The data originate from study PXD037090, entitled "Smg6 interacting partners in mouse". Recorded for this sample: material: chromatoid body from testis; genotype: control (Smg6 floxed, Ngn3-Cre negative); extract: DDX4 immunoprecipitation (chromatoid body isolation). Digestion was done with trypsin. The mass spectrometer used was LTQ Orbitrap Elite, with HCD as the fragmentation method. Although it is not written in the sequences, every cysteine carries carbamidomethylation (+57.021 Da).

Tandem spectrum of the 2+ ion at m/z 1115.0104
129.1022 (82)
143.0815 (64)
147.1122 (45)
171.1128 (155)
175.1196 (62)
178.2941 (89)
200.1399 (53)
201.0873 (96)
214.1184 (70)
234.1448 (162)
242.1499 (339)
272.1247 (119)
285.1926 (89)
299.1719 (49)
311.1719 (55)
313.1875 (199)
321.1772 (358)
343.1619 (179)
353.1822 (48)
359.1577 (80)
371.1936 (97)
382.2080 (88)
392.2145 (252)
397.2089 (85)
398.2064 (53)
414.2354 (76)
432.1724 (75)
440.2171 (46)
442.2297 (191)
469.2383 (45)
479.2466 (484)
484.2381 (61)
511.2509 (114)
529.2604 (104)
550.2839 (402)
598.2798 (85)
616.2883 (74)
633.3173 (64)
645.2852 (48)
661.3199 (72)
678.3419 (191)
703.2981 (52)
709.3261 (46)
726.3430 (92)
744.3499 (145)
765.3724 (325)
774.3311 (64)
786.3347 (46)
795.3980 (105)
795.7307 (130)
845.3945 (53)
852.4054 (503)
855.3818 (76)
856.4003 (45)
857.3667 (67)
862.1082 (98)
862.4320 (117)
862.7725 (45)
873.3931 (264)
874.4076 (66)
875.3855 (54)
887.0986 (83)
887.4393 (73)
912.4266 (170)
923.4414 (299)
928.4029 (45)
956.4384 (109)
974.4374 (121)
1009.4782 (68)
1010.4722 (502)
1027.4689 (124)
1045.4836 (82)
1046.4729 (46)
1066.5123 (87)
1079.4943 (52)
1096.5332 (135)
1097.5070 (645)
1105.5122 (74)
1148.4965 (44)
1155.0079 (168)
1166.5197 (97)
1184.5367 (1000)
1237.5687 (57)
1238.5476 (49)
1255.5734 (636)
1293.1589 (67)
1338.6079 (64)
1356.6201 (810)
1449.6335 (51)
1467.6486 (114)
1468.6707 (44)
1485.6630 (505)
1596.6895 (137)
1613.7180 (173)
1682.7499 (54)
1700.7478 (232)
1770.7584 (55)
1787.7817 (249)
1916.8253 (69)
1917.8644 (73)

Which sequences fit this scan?
VAAAESSQETASSSASSQASASSK (prob. 99%)

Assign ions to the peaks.
y13 at 1184.5367; y15 at 1356.6201; y12 at 1097.5070; y14 at 1255.5734; y16 at 1485.6630; y9 at 852.4054; y11 at 1010.4722; y5 at 479.2466; y6 at 550.2839; y3 at 321.1772; b3 at 242.1499; y8 at 765.3724; y10 at 923.4414; b9 at 873.3931; y4 at 392.2145; y19 at 1787.7817; y18 at 1700.7478; b4 at 313.1875; y7 at 678.3419; b5 at 442.2297; internal-AAAE at 343.1619; y17 at 1613.7180; y2 at 234.1448; b2 at 171.1128; b8 at 744.3499; y17-NH3 at 1596.6895; b11-H2O at 1027.4689; b10 at 974.4374; internal-AAE at 272.1247; b6-H2O at 511.2509; y16-H2O at 1467.6486; b10-H2O at 956.4384; b6 at 529.2604; y13-H2O at 1166.5197; internal-AE at 201.0873; b8-H2O at 726.3430; a4 at 285.1926; b7-H2O at 598.2798; b11 at 1045.4836; y1-H2O at 129.1022; internal-QET at 359.1577; a5 at 414.2354; b9-H2O at 855.3818; internal-ESSQ at 432.1724; b7 at 616.2883; y7-NH3 at 661.3199; internal-AAA at 214.1184; y20 at 1916.8253; y15-H2O at 1338.6079; internal-AA at 143.0815; y14-H2O at 1237.5687; y19-NH3 at 1770.7584; y18-H2O at 1682.7499; a9 at 845.3945; y12-H2O at 1079.4943; y14-NH3 at 1238.5476; y1 at 147.1122

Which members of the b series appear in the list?
b2, b3, b4, b5, b6, b7, b8, b9, b10 and b11.

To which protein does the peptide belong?
MAGE family member A13 (Magea13, Q99PA7), residues 31 to 54.

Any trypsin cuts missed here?
There are none.

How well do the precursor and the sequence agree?
theoretical_mz=1115.0093; error=+1.0 ppm.